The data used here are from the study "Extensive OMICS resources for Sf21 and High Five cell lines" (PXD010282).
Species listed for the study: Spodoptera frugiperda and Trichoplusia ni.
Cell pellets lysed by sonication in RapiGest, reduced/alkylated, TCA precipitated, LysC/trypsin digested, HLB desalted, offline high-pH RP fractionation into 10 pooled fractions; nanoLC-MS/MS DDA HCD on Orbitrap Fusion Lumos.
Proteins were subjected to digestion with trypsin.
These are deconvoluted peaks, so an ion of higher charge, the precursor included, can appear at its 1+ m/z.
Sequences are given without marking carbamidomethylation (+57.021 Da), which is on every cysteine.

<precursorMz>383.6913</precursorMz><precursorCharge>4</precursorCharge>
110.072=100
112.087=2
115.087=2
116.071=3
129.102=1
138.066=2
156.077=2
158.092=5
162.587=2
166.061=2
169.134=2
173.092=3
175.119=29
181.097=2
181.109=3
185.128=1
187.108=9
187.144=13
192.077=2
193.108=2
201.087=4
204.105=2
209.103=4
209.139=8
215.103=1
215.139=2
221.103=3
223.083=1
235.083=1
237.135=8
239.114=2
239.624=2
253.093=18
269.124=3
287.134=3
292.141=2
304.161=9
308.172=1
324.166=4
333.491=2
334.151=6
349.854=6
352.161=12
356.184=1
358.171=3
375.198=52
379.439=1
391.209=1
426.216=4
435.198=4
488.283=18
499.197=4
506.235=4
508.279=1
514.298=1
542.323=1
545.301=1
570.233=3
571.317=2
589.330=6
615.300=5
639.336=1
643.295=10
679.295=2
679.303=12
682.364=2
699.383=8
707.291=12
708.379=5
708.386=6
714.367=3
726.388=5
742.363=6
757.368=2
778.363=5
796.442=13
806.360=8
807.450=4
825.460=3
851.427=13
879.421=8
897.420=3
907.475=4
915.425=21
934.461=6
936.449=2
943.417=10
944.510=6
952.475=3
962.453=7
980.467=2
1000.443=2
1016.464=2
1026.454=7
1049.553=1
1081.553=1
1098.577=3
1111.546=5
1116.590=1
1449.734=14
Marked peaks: y1 +R at 175.119, y2 +E at 304.161, y3 +A at 375.198, y4 +L at 488.283, y5 +T at 589.330, y6 +H at 726.388, y7 +V at 825.460, b2 +HD at 253.093, b3 +V at 352.161, b4 +M[Oxidation] at 499.197, b5 +A at 570.233, b6 +H at 707.291, b7 +V at 806.360, b8 +H at 943.417, y1-NH3 at 158.092, y2-NH3 at 287.134, y3-NH3 at 358.171, y5-H2O at 571.317, y6-H2O at 708.379, y7-H2O at 807.450, y8-H2O at 944.510, y9-H2O++ at 508.279, y10-CH4SO at 1116.590, b2-H2O at 235.083, b3-H2O at 334.151, b4-CH4SO at 435.198, b5-CH4SO at 506.235, b6-CH4SO at 643.295, b7-CH4SO at 742.363, b8-CH4SO at 879.421, b9-CH4SO at 980.467, b9-H2O at 1026.454, a3 at 324.166, a6 at 679.295, a7 at 778.363, a8 at 915.425, internal AE-CO at 173.092, internal AH-CO at 181.109, internal LA at 185.128, internal DV-CO at 187.108, internal TL-CO at 187.144, internal AE at 201.087, internal AH at 209.103, internal HV-CO at 209.139, internal DV at 215.103, internal TL at 215.139, internal HT-H2O at 221.103, internal HV at 237.135, internal HT at 239.114, internal AHV at 308.172, immonium H at 110.072, immonium R-NH3 at 112.087
Possible peptides:
1. HDVM[Oxidation]AHVHTLAER, probability 0.99
Calculated mass: 1530.7361 Da; Share of listed intensity explained: 73%; Neutral mass: 1530.736 Da; Stretches of unproven order: H1-D2